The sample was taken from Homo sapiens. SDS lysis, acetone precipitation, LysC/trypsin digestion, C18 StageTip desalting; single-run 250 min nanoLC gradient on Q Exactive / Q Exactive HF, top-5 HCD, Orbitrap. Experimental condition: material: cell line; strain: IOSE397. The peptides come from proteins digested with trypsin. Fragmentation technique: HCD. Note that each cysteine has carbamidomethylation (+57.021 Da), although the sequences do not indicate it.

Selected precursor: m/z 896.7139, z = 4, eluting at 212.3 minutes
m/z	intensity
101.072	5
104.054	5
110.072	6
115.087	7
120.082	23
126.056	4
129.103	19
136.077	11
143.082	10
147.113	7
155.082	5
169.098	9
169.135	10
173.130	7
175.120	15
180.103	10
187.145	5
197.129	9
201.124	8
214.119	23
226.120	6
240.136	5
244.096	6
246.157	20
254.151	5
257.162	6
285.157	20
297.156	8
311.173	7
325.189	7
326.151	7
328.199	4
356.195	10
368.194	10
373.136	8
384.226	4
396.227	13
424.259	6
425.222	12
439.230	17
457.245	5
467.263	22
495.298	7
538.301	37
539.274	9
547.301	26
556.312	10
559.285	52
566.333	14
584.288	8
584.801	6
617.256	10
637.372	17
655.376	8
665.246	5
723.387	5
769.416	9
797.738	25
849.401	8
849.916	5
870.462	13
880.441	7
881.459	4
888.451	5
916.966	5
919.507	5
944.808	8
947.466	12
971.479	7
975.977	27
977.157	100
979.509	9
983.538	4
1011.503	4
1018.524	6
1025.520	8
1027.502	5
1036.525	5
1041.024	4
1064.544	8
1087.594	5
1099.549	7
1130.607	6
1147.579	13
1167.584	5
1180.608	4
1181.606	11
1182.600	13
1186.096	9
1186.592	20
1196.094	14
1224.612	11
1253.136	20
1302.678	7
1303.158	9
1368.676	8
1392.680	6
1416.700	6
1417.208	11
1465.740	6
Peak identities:
ion	m/z
imm(M)	104.054
imm(H)	110.072
a2	115.087
imm(F)	120.082
b2	143.082
int. GP	155.082
int. VP-CO	169.135
int. TV-CO	173.130
y1	175.120
int. VP	197.129
int. TV	201.124
b3	214.119
y2	246.157
int. VGP	254.151
a4	257.162
b4	285.157
int. VGGP	311.173
a5	328.199
b5	356.195
int. VPPM	425.222
b6-H2O	439.230
b6	457.245
b7-H2O	538.301
b7	556.312
y5	559.285
b8-H2O	637.372
b8	655.376
y23+++	797.738
y16++	849.401
y28+++	944.808
y18++	947.466
y19++	975.977
y29+++	977.157
y9	1011.503
y20++	1025.520
y22++	1147.579
y10	1167.584
y23++	1196.094
y24++	1224.612
y25++	1253.136
y28++	1416.700
y28++ iso1	1417.208
Peptide: AAAAATVVPPMVGGPPFVGPVGFGPGDRSHLDSPEAR (prob. 0.99)
Modified residues: none | Elemental formula: C160H247N45O47S | Monoisotopic mass: 3582.8042 Da | Mass error: +6.2 ppm | Matched intensity: 57% | Backbone bonds with an ion: 21 of 36 | Protein's organism: Homo sapiens